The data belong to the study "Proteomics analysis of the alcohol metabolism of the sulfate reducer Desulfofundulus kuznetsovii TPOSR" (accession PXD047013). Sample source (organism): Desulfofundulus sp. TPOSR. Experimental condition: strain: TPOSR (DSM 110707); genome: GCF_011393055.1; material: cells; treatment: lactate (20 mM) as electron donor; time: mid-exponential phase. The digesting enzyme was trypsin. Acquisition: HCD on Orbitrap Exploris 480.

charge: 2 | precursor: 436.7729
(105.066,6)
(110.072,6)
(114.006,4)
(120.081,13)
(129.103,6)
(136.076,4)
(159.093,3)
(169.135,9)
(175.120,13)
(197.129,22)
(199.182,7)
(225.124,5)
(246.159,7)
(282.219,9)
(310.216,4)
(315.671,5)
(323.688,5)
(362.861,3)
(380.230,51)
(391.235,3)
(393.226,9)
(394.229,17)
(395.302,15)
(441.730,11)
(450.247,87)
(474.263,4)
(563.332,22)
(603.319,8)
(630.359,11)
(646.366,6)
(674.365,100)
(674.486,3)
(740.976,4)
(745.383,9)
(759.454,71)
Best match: ILT(-h2o)IGFAR
Assignment confidence: 0.90
Mods: dehydration on T3
Chemical formula: C42H69N11O9
Explained intensity: 59%
Bond coverage: 7 of 7
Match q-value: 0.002
Residues whose order the peaks leave open: none
Peak labels: [(175.120, "y1 +R"), (246.159, "y2 +A"), (393.226, "y3 +F"), (450.247, "y4 +G"), (563.332, "y5 +I"), (646.366, "y6 +T(-h2o)"), (323.688, "y6++"), (759.454, "y7 +L"), (380.230, "y7++"), (310.216, "b3 +ILT(-h2o)"), (199.182, "a2"), (282.219, "a3"), (169.135, "int. LT(-h2o)-CO"), (197.129, "int. LT(-h2o)"), (120.081, "imm. F")]